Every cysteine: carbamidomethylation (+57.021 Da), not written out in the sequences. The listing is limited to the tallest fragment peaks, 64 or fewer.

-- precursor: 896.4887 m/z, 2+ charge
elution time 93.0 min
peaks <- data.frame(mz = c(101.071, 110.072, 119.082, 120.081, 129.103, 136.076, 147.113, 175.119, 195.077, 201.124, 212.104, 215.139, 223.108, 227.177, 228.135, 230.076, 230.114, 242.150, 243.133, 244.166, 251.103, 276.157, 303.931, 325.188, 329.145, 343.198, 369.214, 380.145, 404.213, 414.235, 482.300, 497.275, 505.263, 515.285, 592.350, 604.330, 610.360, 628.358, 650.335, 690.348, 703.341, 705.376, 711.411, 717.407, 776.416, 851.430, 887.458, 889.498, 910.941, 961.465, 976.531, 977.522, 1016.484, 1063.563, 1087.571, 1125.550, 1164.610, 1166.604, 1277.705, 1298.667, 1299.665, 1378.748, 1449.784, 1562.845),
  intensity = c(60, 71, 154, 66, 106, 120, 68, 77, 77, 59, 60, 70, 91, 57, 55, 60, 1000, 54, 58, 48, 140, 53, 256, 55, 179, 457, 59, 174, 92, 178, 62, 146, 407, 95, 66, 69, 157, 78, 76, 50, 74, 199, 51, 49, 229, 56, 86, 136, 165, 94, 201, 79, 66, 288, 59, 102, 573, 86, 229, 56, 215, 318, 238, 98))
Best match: TQLATLTSSLATVTQEK [confident, 99%]
Modified residues: none | Formula: C76H134N20O29 | Calculated monoisotopic mass: 1790.9626 Da | Precursor mass error: +0.2 ppm | Protein match: GRIP and coiled-coil domain-containing protein 1 (Gcc1, Q9D4H2) | Location: 163-179 | Measured neutral mass: 1790.963 Da | Residues the ladder does not order: T1-Q2
Ions assigned:
- 147.113: y1
- 276.157: y2
- 404.213: y3
- 505.263: y4
- 604.330: y5
- 705.376: y6
- 776.416: y7
- 889.498: y8
- 976.531: y9
- 1063.563: y10
- 1164.610: y11
- 1277.705: y12
- 1378.748: y13
- 1449.784: y14
- 1562.845: y15
- 230.114: b2
- 343.198: b3
- 414.235: b4
- 515.285: b5
- 628.358: b6
- 129.103: y1-H2O
- 212.104: b2-H2O
- 325.188: b3-H2O
- 497.275: b5-H2O
- 610.360: b6-H2O
- 711.411: b7-H2O
- 201.124: int(SL)
- 215.139: int(TL)
- 242.150: int(QL)
- 101.071: imm(Q)

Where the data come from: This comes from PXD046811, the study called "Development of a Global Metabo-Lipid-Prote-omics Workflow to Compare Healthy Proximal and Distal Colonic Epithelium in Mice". The specimen is from Mus musculus. MTBE/MeOH/NH4Cl extraction; protein pellet lysed in urea, reduced, alkylated, trypsin digested, C18 desalted; nanoLC Q Exactive HF-X, DDA, positive mode. The sample: genotype: wild type; health: healthy. Digestion was done with trypsin. Mass spectrometer: Q Exactive HF-X. Fragmentation method: HCD.